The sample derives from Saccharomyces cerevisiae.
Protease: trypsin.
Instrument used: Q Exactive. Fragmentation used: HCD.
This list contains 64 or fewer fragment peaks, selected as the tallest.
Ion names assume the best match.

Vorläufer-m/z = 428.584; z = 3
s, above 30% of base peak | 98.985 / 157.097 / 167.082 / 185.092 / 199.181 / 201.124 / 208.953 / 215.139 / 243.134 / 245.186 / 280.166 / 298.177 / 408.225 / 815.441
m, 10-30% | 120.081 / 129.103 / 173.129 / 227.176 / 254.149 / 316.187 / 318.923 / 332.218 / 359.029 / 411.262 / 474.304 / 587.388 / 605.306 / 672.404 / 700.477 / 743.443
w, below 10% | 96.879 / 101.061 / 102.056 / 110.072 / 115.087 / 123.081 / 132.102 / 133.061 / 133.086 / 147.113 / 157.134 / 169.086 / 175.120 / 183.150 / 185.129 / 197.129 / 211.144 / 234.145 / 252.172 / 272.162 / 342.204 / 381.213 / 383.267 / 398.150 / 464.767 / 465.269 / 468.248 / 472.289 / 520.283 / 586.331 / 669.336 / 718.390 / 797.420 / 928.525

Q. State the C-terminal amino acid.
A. Lysine, i.e. K.

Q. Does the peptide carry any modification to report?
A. None to report.

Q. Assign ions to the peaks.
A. 147.113: y1 +K; 234.145: y2 +S; 381.213: y3 +F; 468.248: y4 +S; 605.306: y5 +H; 718.390: y6 +L; 815.441: y7 +P; 408.225: y7 2+; 928.525: y8 +I; 464.767: y8 2+; 227.176: b2 +IL; 129.103: y1-H2O; 520.283: y9-H2O 2+; 199.181: a2; 669.336: PLHSFS internal; 102.056: imm(E); 110.072: imm(H); 120.081: imm(F); 465.269: y8 2+ iso1

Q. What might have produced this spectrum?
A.
1) ILEIPLHSFSK, almost certain, 99%

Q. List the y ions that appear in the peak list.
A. y1, y2, y3, y4, y5, y6, y7 and y8.

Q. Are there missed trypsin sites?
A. Missed sites: 0.